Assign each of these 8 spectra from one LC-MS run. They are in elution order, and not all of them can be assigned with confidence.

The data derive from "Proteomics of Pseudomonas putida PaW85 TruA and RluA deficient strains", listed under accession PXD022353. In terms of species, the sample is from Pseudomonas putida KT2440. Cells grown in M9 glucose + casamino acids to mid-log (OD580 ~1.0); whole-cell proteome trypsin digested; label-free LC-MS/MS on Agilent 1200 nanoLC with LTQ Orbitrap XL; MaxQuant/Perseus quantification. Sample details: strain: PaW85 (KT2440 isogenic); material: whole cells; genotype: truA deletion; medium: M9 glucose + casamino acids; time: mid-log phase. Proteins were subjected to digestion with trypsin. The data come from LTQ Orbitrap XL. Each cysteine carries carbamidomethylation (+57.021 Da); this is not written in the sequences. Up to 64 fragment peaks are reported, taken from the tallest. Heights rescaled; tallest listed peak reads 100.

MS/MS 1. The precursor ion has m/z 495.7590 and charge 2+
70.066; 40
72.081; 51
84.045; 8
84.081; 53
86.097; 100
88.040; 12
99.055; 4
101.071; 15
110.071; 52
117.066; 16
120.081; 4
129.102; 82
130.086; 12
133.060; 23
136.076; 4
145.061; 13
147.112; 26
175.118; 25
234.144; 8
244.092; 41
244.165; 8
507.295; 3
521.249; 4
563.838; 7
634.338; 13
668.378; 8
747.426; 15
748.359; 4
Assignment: DQLLESASK
Certainty: high
Formula: C41H71N11O17 | Error: +0.5 ppm | Bonds covered: 4 of 8 | Taxon: Pseudomonas putida
Interpreted peaks:
84.045 → imm. E-H2O
84.081 → imm. K-NH3
86.097 → imm. L/I
88.040 → a1
101.071 → imm. Q
129.102 → y1-H2O
130.086 → y1-NH3
147.112 → y1
234.144 → y2
244.092 → b2
634.338 → y6
747.426 → y7

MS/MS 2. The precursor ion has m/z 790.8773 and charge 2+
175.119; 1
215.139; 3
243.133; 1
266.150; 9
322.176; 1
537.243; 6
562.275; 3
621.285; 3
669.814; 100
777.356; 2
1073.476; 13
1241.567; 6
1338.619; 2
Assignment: ELPPAPQGNDLGCGR
Certainty: fairly high
Formula: C65H105N21O23S | Error: -0.8 ppm | Bonds covered: 5 of 14 | Taxon: Pseudomonas putida
Interpreted peaks:
175.119 → y1
215.139 → a2
243.133 → b2
266.150 → internal PPA
322.176 → b3-H2O
537.243 → y10²⁺
562.275 → y5
621.285 → y12²⁺
669.814 → y13²⁺
1073.476 → y10
1241.567 → y12
1338.619 → y13

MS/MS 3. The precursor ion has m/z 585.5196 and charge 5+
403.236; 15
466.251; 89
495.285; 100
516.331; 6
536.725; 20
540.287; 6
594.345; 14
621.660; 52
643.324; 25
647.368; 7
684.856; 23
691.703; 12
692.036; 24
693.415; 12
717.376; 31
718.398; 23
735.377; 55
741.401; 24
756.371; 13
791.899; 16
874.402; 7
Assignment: QAGPVKGNVPLPFHLTYDPAQVKPGHR
Certainty: fairly high
Formula: C134H207N39O35 | Error: -0.0 ppm | Bonds covered: 9 of 26 | Taxon: Pseudomonas putida
Interpreted peaks:
466.251 → y4
495.285 → y9²⁺
540.287 → y14³⁺
594.345 → y5
621.660 → y16³⁺
684.856 → y12²⁺
691.703 → y18³⁺
692.036 → y18³⁺ isotope
693.415 → y6
735.377 → b8-NH3
741.401 → y13²⁺

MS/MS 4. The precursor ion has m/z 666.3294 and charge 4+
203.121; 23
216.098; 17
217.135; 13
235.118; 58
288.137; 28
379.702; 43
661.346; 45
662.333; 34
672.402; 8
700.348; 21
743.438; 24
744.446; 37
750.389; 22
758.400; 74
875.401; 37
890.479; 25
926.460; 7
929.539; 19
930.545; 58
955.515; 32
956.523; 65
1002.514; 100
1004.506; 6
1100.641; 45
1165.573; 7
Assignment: GQAERFDAFAGLPHYPFPGGQMLR
Certainty: fairly high
Formula: C122H176N34O32S | Error: -1.0 ppm | Bonds covered: 6 of 23 | Taxon: Pseudomonas putida
Interpreted peaks:
379.702 → y7²⁺
661.346 → y6
700.348 → y12²⁺
758.400 → y7
875.401 → b8
1002.514 → y9
1165.573 → y10

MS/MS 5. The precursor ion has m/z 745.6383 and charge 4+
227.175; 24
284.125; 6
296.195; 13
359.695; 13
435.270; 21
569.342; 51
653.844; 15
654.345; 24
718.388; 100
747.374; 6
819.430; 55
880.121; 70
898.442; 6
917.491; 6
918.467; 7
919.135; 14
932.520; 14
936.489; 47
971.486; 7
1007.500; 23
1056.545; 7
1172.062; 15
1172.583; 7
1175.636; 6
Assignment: ILDPAKTEVAFNSTWMDKLTPADFIR
Certainty: fairly high
Formula: C136H211N33O40S | Error: +1.0 ppm | Bonds covered: 10 of 25 | Taxon: Pseudomonas putida
Interpreted peaks:
227.175 → b2
284.125 → internal DPA
359.695 → y6²⁺
435.270 → y3
653.844 → y11²⁺
654.345 → y11²⁺ isotope
718.388 → y6
819.430 → y7
880.121 → y23³⁺
918.467 → y24³⁺
932.520 → y8
971.486 → y16²⁺
1056.545 → y18²⁺
1175.636 → y10

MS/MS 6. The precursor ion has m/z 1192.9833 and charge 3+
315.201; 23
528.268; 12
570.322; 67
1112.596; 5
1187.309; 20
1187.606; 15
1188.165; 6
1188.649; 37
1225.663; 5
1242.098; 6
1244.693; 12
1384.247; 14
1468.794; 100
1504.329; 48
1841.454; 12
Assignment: IDLEVAPHTLIPRPDTELLVETALELQPASPAK
Certainty: low
Other candidates: LDLEVAPHTLIPRPDTELLVETALELQPASPAK, very low
I/L variants: identical fragment masses.
Interpreted peaks (top candidate):
315.201 → y3
570.322 → b5
1187.309 → parent-NH3³⁺
1188.165 → y22²⁺
1225.663 → y12
1244.693 → y23²⁺
1468.794 → y27²⁺
1504.329 → b27²⁺

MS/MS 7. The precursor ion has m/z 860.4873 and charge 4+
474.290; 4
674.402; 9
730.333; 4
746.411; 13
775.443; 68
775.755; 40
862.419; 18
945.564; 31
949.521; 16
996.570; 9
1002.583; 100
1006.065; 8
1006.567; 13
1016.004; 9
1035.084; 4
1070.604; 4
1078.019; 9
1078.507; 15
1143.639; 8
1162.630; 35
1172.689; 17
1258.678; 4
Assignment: LEEIRLELFDKVNQLGIGAQGLGGLTTVLDVK
Certainty: very low
Other candidates: IEELRLELFDKVNQLGIGAQGLGGLTTVLDVK, very low; IEEIRLELFDKVNQLGIGAQGLGGLTTVLDVK, very low
I/L variants: identical fragment masses.
Interpreted peaks (top candidate):
474.290 → y4
674.402 → y6
945.564 → y9
949.521 → b16²⁺
996.570 → b8
1002.583 → y10
1006.065 → b17²⁺
1006.567 → b17²⁺ isotope
1143.639 → b9
1162.630 → b21²⁺
1172.689 → y12
1258.678 → b10

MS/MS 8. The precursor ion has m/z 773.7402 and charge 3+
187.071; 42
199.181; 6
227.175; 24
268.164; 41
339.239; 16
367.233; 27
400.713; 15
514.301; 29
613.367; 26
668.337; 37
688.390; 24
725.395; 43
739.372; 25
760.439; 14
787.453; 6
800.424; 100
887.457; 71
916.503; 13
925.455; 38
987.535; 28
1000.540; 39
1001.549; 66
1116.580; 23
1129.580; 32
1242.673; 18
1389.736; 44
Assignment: DAMPGLVFVFLELSPAEAEKR
Certainty: fairly high
Formula: C106H167N25O31S | Error: +0.3 ppm | Bonds covered: 8 of 20 | Taxon: Pseudomonas putida
Interpreted peaks:
187.071 → b2
268.164 → internal PGL
367.233 → internal PGLV
400.713 → y7²⁺
514.301 → internal PGLVF
613.367 → internal PGLVFV
800.424 → y7
887.457 → y8
1000.540 → y9
1001.549 → y18²⁺
1129.580 → y10
1242.673 → y11
1389.736 → y12